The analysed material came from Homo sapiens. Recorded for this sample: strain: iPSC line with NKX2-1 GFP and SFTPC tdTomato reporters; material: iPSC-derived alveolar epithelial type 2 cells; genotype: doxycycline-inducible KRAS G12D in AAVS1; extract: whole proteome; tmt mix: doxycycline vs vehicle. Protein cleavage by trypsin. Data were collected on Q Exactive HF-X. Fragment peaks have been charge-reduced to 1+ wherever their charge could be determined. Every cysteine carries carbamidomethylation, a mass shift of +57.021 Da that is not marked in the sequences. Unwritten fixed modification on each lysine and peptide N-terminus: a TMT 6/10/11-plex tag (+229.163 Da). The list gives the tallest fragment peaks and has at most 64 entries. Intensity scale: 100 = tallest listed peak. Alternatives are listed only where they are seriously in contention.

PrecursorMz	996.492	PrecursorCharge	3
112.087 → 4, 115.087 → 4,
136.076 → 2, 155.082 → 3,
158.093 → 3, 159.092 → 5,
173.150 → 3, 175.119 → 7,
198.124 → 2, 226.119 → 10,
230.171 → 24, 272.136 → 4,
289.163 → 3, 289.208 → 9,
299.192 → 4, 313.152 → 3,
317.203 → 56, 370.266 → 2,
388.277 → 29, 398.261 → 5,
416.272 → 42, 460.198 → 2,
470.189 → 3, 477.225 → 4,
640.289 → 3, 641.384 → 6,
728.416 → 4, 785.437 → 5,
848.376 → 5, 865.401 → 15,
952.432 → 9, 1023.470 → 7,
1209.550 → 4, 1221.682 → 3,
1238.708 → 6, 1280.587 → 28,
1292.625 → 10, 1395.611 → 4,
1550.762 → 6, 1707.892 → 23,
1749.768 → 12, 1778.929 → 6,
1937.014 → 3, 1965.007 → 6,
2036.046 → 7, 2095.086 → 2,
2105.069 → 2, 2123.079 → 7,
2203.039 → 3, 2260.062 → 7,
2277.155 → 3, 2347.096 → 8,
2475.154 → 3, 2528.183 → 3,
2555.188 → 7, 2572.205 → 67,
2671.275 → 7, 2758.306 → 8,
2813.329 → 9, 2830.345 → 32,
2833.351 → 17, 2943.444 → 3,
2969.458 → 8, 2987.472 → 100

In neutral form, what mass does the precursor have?
2986.454 Da, calculated as (m/z − 1.00728) × 3.

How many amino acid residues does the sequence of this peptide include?
It contains 27 residues.

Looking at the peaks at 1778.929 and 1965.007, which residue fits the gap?
The observed gap, 186.078, agrees with the residue mass of tryptophan (W), 186.079.

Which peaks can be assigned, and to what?
175.119 = y1, 289.163 = y3, 477.225 = y5, 640.289 = y6, 865.401 = y9, 952.432 = y10, 1023.470 = y11, 1209.550 = y12, 1280.587 = y13, 1395.611 = y14, 1749.768 = y17, 2203.039 = y21, 2260.062 = y22, 2347.096 = y23, 2475.154 = y24, 2572.205 = y25, 2671.275 = y26, 317.203 = b1, 416.272 = b2, 641.384 = b4, 728.416 = b5, 785.437 = b6, 1238.708 = b10, 1707.892 = b14, 1778.929 = b15, 1965.007 = b16, 2036.046 = b17, 2123.079 = b18, 2277.155 = b20, 158.093 = y1-NH3, 272.136 = y3-NH3, 460.198 = y5-NH3, 848.376 = y9-NH3, 2555.188 = y25-NH3, 398.261 = b2-H2O, 1221.682 = b10-NH3, 2105.069 = b18-H2O, 289.208 = a1, 388.277 = a2, 1937.014 = a16, 2095.086 = a18, 2987.472 = prec, 155.082 = internal GP, 198.124 = internal PQ-CO, 226.119 = internal PQ, 313.152 = internal PQS, 470.189 = internal PQED, 112.087 = immonium R-NH3, 136.076 = immonium Y, 159.092 = immonium W, 230.171 = whole tag

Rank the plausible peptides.
SVPQSGPTVRPQEDAWASPGAYGMGGR (prob. 99%)

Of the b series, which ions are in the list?
b1, b2, b4, b5, b6, b10, b14, b15, b16, b17, b18 and b20.